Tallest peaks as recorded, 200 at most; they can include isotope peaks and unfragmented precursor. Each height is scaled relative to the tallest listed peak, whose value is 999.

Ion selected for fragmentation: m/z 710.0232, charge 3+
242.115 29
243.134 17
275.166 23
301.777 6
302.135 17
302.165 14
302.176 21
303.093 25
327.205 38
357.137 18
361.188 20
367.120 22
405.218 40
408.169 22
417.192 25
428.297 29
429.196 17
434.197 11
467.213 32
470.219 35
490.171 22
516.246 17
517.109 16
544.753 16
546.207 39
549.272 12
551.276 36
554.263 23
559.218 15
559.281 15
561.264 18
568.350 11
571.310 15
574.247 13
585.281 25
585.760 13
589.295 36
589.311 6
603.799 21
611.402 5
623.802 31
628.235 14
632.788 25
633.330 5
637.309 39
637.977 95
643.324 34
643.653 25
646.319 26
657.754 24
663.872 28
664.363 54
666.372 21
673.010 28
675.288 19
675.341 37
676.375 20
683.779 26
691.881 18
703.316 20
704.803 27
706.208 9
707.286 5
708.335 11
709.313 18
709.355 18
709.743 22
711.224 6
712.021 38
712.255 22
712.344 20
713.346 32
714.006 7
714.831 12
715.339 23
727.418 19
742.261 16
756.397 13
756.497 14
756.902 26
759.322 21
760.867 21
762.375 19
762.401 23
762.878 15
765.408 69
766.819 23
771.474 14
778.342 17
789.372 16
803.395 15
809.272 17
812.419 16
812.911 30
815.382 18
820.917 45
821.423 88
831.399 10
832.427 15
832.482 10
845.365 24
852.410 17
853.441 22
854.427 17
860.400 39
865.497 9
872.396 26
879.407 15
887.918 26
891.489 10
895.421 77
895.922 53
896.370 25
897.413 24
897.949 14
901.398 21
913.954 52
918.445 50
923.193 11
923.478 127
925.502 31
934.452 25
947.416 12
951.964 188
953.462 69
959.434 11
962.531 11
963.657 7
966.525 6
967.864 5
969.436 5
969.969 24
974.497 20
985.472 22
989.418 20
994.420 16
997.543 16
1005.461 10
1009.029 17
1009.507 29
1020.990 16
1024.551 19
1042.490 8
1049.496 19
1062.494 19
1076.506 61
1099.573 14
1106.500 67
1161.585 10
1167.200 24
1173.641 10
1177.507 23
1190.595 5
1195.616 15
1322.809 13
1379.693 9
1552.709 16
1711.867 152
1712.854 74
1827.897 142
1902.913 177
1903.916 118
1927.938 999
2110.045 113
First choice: SLTDAEEGRFVASTIFEQK
ID confidence: 99%
Mods: none
Molecular formula: C93H146N24O33
Mass error: -0.3 ppm
Explained intensity: 34%
Cleavages seen: 14 of 18
Measured neutral mass: 2127.048 Da
Order not fixed by the main ion series: G8-R9, A12-S13, F16-E17, Q18-K19
Annotation:
275.166,y2
551.276,y4
664.363,y5
765.408,y6
923.478,y8
691.881,y12²⁺
756.397,y13²⁺
820.917,y14²⁺
1711.867,y15
913.954,y16²⁺
1927.938,y17
1020.990,y18²⁺
302.176,b3
417.192,b4
959.434,b9
1106.500,b10
470.219,b5-H2O
544.753,b10-H2O²⁺
854.427,b16-NH3²⁺
918.445,b17-H2O²⁺
821.423,y14²⁺ isotope

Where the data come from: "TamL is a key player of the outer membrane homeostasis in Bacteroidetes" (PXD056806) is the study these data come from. Organism of origin: Flavobacterium johnsoniae. Sample conditions: medium: CYE medium. The peptides result from digestion with trypsin. These spectra were measured on timsTOF Pro.